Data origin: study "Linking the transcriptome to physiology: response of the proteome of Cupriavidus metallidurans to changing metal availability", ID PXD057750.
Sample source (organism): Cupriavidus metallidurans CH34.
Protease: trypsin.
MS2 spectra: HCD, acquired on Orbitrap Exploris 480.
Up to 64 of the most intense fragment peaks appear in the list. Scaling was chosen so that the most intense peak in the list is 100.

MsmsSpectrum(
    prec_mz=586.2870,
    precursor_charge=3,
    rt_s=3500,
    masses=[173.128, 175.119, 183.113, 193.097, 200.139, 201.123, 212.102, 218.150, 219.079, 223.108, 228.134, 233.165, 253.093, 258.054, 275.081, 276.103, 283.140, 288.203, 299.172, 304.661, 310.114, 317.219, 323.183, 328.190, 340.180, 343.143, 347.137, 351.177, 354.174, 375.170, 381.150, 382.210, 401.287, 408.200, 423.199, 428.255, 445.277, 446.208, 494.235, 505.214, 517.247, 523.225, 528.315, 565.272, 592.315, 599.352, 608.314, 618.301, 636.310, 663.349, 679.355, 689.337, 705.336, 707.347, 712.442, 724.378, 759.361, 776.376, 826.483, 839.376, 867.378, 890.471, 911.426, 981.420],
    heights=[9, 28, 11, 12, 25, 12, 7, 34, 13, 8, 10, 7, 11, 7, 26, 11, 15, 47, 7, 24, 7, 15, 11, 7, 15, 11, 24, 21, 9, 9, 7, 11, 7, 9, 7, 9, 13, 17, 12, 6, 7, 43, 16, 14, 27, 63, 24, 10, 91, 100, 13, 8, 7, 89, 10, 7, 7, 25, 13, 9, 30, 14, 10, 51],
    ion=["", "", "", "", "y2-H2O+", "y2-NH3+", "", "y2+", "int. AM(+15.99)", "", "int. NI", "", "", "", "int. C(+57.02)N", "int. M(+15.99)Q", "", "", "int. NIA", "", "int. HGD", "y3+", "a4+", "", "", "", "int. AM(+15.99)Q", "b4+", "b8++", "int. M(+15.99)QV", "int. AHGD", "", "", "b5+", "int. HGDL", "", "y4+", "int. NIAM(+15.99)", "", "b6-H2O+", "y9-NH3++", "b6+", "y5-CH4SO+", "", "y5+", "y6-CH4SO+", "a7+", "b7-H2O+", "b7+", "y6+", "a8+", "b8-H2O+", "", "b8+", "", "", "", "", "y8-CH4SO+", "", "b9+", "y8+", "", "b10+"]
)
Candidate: AAAHGDLAC(+57.02)NIAM(+15.99)QVAK, probability 0.99
Monoisotopic mass: 1755.8396 Da; Backbone bonds with an ion: 12 of 16; Protein match: Arginine--tRNA ligase (argS, Q1LS94); Residues: 37-53; Protein's organism: Cupriavidus metallidurans; Precursor neutral mass: 1755.839 Da; Order taken from the database: A1-H4, A16-K17